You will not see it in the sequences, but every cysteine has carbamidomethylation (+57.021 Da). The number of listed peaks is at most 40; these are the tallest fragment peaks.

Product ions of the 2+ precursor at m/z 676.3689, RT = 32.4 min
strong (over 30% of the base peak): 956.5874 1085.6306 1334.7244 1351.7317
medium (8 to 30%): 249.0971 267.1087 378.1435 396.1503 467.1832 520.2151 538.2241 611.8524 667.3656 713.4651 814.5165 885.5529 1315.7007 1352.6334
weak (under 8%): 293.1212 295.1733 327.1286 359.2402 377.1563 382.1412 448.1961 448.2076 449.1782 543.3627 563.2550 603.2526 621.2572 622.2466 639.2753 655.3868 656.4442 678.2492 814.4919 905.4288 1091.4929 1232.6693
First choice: EHEAATGLALAIR - near certain, 99%
Calculated monoisotopic mass: 1350.7256 Da | Explained intensity: 74% | Bond coverage: 9 of 12 | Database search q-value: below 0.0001 | From protein: Phosphoenolpyruvate carboxylase (ppc, Q9A871) | Protein positions: 832-844 | Neutral mass: 1350.723 Da | Residues the ladder does not order: A9-L10, A11-R13
Fragment ions:
249.0971	b2-H2O
267.1087	b2
359.2402	y3
378.1435	b3-H2O
396.1503	b3
449.1782	b4-H2O
467.1832	b4
520.2151	b5-H2O
538.2241	b5
543.3627	y5
611.8524	y12²⁺
621.2572	b6-H2O
639.2753	b6
656.4442	y6
667.3656	precursor-H2O²⁺
713.4651	y7
814.5165	y8
885.5529	y9
956.5874	y10
1085.6306	y11
1351.7317	precursor

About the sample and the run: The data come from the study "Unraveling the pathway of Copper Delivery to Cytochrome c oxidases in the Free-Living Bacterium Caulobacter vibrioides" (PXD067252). This sample is of Caulobacter vibrioides NA1000 origin. The digest was prepared with trypsin. The measurements were made on timsTOF Pro.